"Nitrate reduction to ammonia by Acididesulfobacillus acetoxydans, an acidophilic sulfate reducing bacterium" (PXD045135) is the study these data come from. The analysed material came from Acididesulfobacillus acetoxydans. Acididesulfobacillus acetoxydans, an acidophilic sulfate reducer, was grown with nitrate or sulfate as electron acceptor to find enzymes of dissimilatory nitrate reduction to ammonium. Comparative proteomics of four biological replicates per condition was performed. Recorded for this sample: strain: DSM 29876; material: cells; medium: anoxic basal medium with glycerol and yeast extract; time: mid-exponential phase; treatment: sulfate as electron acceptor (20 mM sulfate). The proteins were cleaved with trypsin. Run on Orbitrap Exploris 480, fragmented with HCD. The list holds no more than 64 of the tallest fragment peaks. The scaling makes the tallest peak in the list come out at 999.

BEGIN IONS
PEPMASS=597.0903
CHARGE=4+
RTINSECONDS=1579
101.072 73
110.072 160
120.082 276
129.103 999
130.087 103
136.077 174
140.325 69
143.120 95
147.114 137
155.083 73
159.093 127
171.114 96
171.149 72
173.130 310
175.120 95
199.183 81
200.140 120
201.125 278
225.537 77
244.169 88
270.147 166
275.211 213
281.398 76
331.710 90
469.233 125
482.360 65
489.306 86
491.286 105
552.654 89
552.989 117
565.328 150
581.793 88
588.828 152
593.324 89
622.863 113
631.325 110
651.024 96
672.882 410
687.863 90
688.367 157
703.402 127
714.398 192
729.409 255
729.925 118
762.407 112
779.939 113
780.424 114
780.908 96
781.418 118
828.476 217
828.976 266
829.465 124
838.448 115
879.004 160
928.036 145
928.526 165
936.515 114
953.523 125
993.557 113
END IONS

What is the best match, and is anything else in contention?
#1 LSSLLDTPTITGLNKQVDVDKK: firm, 99%

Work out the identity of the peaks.
| m/z | ion |
|---|---|
| 101.072 | Q immonium |
| 129.103 | y1-H2O+ |
| 130.087 | y1-NH3+ |
| 147.114 | y1+ |
| 173.130 | a2+ |
| 201.125 | b2+ |
| 270.147 | b3-H2O+ |
| 275.211 | y2+ |
| 489.306 | y4+ |
| 552.654 | y15+++ |
| 552.989 | y15+++ iso1 |
| 672.882 | y12++ |
| 703.402 | y6+ |
| 828.476 | y15++ |
| 828.976 | y15++ iso1 |
| 879.004 | y16++ |
| 936.515 | y17++ |

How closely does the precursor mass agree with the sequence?
Error +6.6 ppm vs. calculated m/z 597.0863.